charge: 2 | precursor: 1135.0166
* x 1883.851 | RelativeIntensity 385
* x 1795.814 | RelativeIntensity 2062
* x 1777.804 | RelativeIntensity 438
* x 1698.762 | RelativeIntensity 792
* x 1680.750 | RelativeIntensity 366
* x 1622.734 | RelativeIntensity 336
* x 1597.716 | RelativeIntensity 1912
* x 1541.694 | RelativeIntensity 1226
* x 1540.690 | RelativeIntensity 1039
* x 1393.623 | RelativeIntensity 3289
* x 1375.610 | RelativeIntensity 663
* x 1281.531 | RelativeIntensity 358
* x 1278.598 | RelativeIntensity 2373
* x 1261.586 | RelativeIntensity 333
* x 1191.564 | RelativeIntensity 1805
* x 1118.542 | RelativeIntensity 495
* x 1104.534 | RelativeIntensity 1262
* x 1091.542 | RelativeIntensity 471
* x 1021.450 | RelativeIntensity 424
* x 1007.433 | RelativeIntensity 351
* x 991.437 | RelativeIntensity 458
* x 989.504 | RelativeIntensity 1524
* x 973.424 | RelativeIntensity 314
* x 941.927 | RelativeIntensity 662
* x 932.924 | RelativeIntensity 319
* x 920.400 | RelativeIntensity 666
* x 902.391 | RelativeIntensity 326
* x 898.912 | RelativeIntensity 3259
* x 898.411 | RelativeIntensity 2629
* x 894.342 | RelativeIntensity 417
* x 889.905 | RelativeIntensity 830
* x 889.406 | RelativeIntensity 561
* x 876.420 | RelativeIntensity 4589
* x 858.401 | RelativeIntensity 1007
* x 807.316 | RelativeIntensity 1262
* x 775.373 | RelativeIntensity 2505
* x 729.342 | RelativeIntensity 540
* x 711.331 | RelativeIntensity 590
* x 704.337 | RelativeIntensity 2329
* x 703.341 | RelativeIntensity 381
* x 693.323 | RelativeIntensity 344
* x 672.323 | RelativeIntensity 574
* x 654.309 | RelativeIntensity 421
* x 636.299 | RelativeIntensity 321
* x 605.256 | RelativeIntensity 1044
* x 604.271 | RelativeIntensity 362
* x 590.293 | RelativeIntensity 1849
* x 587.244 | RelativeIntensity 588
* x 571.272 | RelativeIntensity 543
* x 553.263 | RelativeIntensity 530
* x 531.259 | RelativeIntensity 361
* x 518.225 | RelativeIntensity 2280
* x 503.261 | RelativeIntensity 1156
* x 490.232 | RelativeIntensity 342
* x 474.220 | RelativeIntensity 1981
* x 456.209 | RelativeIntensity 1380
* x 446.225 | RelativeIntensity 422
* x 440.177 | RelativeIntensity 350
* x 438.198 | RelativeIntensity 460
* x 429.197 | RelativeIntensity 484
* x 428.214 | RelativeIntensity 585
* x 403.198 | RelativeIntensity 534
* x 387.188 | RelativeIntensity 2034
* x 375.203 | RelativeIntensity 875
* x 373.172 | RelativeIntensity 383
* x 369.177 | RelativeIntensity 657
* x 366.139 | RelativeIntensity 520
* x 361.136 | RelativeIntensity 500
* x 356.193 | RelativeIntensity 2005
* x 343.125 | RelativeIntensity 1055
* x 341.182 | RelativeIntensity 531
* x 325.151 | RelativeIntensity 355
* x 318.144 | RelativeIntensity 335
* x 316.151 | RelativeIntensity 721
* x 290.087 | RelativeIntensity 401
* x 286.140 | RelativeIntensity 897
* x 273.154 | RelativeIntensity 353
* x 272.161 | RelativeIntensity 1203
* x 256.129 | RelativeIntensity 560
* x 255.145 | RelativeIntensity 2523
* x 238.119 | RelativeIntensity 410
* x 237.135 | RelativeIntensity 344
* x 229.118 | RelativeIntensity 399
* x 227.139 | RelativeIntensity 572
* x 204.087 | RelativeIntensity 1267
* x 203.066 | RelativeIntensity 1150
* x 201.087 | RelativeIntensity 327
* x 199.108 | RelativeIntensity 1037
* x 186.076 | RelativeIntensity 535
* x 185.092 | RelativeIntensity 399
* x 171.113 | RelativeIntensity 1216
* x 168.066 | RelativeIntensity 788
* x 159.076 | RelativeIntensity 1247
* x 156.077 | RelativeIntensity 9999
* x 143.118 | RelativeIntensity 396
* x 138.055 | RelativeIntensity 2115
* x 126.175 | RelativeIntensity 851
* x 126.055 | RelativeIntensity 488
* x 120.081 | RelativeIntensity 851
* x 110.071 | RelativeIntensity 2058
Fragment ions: y_1 (156.077), y_2 (255.145), y_3 (356.193), y_4 (503.261), y_5 (590.293), y_6 (704.337), y_7 (775.373), y_9 (989.504), y_10 (1104.534), y_11 (1191.564), y_12 (1278.598), y_14 (1540.690), y_15 (1597.716), y_16 (1698.762), y_17 (1795.814), y_17(2+) (898.411), y_18(2+) (941.927), b_2 (159.076), b_3 (272.161), b_4 (387.188), b_5 (474.220), b_6 (571.272), b_7 (672.323), b_8 (729.342), b_10 (991.437), b_14 (1393.623), y_2-H2O (237.135), y_16-H2O (1680.750), y_17-H2O (1777.804), y_17-H2O(2+) (889.406), y_17-NH3(2+) (889.905), y_18-H2O(2+) (932.924), b_4-H2O (369.177), b_5-H2O (456.209), b_6-H2O (553.263), b_7-H2O (654.309), b_8-H2O (711.331), b_9-H2O (858.401), b_10-H2O (973.424), b_14-H2O (1375.610), a_5 (446.225), GL-CO internal (143.118), GL internal (171.113), SP internal (185.092), PT internal (199.108), DS internal (203.066), LD internal (229.118), PTG-H2O internal (238.119), PTG internal (256.129), GLD internal (286.140), LDS internal (316.151), GLDS internal (373.172), PTGF internal (403.198), PTGFD internal (518.225), PTGFDS internal (605.256), imm(H) (110.071), imm(F) (120.081), y_17(2+) M+1 (898.912), y_14 M+1 (1541.694)
Call: TGLDSPTGFDSSDITANSFTVH
Match probability: 0.99
Other contenders: -
Mods: none
Elemental formula: C97H145N25O38
Error: +0.2 ppm
Matched intensity: 74%
Cleavages seen: 19 of 21
Protein: Fibronectin (Fn1, P11276)
Neutral mass: 2268.019 Da
Specificity: one end was not made by the enzyme

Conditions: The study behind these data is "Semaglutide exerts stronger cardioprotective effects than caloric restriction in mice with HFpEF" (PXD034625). Species: Mus musculus. The sample: material: blood plasma. Proteins were proteolysed with trypsin. Fragmentation was carried out by HCD.